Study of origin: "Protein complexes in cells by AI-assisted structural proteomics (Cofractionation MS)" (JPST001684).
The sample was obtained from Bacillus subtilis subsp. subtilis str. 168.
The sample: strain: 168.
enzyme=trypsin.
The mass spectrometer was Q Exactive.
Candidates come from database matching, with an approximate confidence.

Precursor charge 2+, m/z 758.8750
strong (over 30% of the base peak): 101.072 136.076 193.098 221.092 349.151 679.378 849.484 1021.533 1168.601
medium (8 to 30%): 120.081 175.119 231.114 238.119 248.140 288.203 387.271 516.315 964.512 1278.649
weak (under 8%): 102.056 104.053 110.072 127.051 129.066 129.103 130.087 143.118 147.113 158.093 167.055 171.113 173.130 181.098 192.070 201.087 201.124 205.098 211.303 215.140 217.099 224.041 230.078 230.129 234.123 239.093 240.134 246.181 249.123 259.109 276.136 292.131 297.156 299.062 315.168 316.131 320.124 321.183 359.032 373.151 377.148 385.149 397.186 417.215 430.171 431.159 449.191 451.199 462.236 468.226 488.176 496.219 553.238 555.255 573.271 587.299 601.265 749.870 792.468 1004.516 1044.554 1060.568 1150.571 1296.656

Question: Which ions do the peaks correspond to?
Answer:
175.119 y1
288.203 y2
387.271 y3
516.315 y4
679.378 y5
792.468 y6
849.484 y7
964.512 y8
1021.533 y9
1168.601 y10
1296.656 y11
221.092 b2
349.151 b3
496.219 b4
553.238 b5
158.093 y1-NH3
1278.649 y11-H2O
193.098 a2
468.226 a4
749.870 p-H2O++
143.118 int(GI-CO)
171.113 int(GI)
205.098 int(FG)
230.078 int(GDG)
248.140 int(QF-CO)
276.136 int(QF)
292.131 int(YQ)
320.124 int(FGD)
377.148 int(FGDG)
101.072 Imm-Q
102.056 Imm-E
120.081 Imm-F
136.076 Imm-Y

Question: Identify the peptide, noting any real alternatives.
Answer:
- GYQFGDGIYEVIR (prob. 0.99)

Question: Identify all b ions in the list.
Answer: b2, b3, b4 and b5.

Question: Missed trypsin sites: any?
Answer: There are none.

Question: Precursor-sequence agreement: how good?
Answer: Calculation gives m/z 758.8752, hence an error of -0.2 ppm.

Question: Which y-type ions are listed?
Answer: y1, y2, y3, y4, y5, y6, y7, y8, y9, y10 and y11.